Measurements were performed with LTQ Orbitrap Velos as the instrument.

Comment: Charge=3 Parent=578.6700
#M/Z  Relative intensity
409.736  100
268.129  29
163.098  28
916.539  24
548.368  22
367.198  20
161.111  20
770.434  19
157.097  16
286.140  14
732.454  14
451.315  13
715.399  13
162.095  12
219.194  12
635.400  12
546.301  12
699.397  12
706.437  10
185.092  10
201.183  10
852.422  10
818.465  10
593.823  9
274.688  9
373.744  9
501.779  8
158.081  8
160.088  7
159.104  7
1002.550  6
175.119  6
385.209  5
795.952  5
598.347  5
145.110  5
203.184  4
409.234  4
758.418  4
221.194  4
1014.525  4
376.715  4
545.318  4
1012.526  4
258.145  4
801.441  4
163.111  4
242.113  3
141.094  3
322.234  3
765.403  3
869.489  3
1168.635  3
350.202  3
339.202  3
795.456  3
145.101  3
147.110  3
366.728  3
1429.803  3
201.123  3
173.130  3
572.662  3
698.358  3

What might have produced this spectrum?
{"[iTRAQ8plex]-IREDPSPSPK[iTRAQ8plex]": 0.99}

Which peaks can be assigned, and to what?
451.32 = y1; 548.37 = y2; 274.69 = y2++; 635.40 = y3; 732.45 = y4; 366.73 = y4++; 916.54 = y6; 818.47 = b4; 409.74 = b4++; 1002.55 = b6; 501.78 = b6++; 593.82 = b8++; 801.44 = b4-NH3; 1168.64 = b8-H2O; 572.66 = p-H2O+++

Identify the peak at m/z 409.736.
m/z: 409.736 | Ion: b4++ | Description: the first 4 residues (IRED), charge 2+